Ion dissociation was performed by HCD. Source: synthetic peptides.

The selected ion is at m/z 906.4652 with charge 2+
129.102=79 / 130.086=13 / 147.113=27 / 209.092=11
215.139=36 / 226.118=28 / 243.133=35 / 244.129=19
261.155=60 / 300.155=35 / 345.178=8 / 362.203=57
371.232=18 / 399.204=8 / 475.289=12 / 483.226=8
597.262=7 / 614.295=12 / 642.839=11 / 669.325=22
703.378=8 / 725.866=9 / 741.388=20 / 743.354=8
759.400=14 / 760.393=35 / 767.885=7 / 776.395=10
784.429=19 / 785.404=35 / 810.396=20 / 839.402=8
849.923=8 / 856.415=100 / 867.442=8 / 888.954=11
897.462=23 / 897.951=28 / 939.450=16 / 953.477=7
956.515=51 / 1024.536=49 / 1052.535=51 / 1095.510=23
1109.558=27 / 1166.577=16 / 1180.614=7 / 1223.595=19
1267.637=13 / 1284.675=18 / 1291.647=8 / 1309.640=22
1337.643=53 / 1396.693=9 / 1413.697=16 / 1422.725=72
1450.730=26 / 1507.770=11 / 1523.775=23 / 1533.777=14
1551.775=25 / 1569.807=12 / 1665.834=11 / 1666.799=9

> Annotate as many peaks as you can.
129.102	y(1)-H2O
130.086	y(1)-NH3
147.113	y(1)
215.139	a(2)
243.133	b(2)
244.129	y(2)-NH3
261.155	y(2)
300.155	b(3)
345.178	y(3)-NH3
362.203	y(3)
475.289	y(4)
642.839	y(13)++
669.325	b(14)++
703.378	y(7)
725.866	b(15)++
741.388	b(7)
760.393	y(8)
767.885	b(16)-NH3++
776.395	b(16)++
785.404	y(16)++
849.923	y(17)++
856.415	b(8)
897.462	parent-H2O++
897.951	parent-NH3++
953.477	b(9)
956.515	y(10)
1024.536	a(10)
1052.535	b(10)
1109.558	b(11)
1166.577	b(12)
1223.595	b(13)
1267.637	y(13)-NH3
1284.675	y(13)
1309.640	a(14)
1337.643	b(14)
1396.693	y(14)-NH3
1413.697	y(14)
1422.725	a(15)
1450.730	b(15)
1523.775	a(16)
1533.777	b(16)-H2O
1551.775	b(16)
1569.807	y(16)
1665.834	b(17)

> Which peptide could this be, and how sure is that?
1. LEGVEGRDPVGGGNLTNK - 99%

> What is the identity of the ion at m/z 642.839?
That peak, m/z 642.839, is y(13)++: the last 13 residues (GRDPVGGGNLTNK), charge 2+.

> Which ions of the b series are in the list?
b2, b3, b7, b8, b9, b10, b11, b12, b13, b14, b15, b16 and b17.

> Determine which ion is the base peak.
mz=856.415; ion=b(8); description=the first 8 residues (LEGVEGRD), charge 1+